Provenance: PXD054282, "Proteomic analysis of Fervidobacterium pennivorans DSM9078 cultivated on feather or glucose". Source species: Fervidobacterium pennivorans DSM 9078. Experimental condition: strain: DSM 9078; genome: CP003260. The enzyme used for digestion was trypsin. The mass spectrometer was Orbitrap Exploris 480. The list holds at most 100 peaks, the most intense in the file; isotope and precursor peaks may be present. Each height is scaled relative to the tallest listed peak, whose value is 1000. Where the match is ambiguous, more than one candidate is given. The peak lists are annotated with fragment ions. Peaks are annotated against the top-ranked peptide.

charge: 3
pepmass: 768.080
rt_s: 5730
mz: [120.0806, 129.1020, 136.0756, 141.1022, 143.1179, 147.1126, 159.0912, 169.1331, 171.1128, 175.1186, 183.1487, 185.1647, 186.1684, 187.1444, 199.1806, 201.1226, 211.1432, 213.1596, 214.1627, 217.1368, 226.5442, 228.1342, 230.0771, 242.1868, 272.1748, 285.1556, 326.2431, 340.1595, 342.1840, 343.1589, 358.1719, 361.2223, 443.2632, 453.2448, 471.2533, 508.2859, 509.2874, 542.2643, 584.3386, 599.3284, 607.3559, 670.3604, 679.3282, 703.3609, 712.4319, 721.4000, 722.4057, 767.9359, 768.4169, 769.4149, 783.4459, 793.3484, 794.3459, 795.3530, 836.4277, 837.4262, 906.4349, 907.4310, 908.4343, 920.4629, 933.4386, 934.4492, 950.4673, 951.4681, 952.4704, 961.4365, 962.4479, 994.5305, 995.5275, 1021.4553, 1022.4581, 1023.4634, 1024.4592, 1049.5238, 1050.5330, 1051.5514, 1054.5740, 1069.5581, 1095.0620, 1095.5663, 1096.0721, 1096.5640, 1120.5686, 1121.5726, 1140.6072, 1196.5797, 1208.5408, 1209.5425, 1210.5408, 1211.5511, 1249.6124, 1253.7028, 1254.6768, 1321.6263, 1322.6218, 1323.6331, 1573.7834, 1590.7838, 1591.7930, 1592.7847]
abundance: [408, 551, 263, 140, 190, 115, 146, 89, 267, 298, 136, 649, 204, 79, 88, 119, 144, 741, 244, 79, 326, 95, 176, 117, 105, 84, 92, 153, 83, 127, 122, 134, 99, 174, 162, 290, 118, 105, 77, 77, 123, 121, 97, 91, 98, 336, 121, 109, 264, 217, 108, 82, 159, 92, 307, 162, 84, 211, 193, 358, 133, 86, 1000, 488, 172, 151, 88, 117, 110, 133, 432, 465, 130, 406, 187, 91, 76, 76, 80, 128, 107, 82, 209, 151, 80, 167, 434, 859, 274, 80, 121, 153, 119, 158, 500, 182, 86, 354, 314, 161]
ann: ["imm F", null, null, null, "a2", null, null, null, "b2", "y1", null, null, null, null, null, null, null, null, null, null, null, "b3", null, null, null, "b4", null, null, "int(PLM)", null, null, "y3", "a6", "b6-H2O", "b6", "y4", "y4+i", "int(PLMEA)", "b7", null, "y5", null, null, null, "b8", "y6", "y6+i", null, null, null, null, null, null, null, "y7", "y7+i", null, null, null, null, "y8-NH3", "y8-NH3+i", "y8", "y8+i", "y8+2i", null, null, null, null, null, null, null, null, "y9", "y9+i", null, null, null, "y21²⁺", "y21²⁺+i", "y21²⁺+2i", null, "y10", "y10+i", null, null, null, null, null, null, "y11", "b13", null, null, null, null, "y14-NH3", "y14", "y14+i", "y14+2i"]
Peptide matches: {"IGGGSVLKPLMEAVNDNVFSVR": "very high, 99%"}
Modified residues: none | Monoisotopic mass: 2301.2151 Da | Explained intensity: 40% | Bonds covered: 17 of 21 | Organism: Fervidobacterium pennivorans | Observed mass: 2301.218 Da | Residues the ladder does not order: S5-V6, P9-M11, S20-V21